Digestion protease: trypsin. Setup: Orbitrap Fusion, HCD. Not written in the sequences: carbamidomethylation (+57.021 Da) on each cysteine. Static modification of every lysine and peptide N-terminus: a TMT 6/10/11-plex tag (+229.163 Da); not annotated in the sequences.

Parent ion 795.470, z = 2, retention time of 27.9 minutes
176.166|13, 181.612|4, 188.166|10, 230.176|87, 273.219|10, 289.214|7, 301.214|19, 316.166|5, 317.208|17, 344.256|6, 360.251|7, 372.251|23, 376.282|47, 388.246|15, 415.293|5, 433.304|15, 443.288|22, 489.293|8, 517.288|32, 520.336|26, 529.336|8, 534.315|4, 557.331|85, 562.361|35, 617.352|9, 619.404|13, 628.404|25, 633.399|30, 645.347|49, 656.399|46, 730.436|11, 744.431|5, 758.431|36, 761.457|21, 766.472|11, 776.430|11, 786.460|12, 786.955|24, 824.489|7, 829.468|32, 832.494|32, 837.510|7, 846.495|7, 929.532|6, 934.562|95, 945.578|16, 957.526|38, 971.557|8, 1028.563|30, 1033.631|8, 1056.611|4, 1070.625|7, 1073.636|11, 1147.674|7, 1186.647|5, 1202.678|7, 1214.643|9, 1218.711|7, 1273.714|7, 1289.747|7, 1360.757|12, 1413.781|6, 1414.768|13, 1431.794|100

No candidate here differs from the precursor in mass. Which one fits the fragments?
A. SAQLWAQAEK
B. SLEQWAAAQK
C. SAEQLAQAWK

It's C: SAEQLAQAWK. Matching the b and y ions to the spectrum gives 6 for A, 4 for B and 18 for C.

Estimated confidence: 0.90
Fragment ions: a1 289.214, b1 317.208, a2 360.251, y1 376.282, b2 388.246, a3 489.293, b3 517.288, y2 562.361, a4 617.352, y3 633.399, b4 645.347, a5 730.436, y4-NH3 744.431, b5 758.431, y4 761.457, prec-H2O²⁺ 786.460, prec-NH3²⁺ 786.955, b6 829.468, y5 832.494, a7 929.532, y6 945.578, b7 957.526, b8 1028.563, y7-NH3 1056.611, y7 1073.636, a9 1186.647, y8 1202.678, b9 1214.643, y9 1273.714